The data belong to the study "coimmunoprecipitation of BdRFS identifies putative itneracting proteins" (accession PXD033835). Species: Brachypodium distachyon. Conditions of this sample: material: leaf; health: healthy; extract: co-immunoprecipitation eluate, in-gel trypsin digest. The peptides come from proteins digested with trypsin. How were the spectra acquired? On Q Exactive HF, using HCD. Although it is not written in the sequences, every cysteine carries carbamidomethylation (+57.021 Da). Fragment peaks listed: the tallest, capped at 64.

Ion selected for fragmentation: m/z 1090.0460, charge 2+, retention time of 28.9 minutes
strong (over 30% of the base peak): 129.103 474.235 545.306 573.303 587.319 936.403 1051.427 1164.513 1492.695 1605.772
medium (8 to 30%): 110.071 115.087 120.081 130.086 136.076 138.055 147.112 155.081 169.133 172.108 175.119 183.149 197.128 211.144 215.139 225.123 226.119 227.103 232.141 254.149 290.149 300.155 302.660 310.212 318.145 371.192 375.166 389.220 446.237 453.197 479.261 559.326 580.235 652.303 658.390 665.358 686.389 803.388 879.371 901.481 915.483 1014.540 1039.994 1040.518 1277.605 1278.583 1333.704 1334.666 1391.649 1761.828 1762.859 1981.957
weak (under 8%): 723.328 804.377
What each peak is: 136.076 immonium Y | 155.081 internal PG | 169.133 a2+ | 175.119 y1+ | 197.128 b2+ | 215.139 internal IT | 232.141 y2+ | 254.149 b3+ | 300.155 internal GLE | 318.145 internal PGY | 375.166 internal PGYG | 446.237 a5+ | 474.235 b5+ | 545.306 a6+ | 573.303 b6+ | 580.235 y5+ | 587.319 internal PGYGVI | 658.390 a7+ | 686.389 b7+ | 803.388 y15++ | 879.371 y8+ | 901.481 b9+ | 936.403 y9+ | 1039.994 y20++ | 1051.427 y10+ | 1164.513 y11+ | 1277.605 y12+ | 1391.649 y13+ | 1492.695 y14+ | 1605.772 y15+ | 1981.957 y19+
Likeliest peptide: VPGYGVITNIIN[Deamidated]GGLECGMGR with an M+1 precursor, 90%
Formula: C93H152N26O30S2
Theoretical neutral mass: 2177.0609 Da
Share of listed intensity explained: 67%
Source protein: chitinase (LOC100829018, I1I5T0)
Location: 196-216
Neutral mass: 2178.077 Da (M+1 peak)
Order not fixed by the main ion series: Y4-G5, G14-E16, C17-M19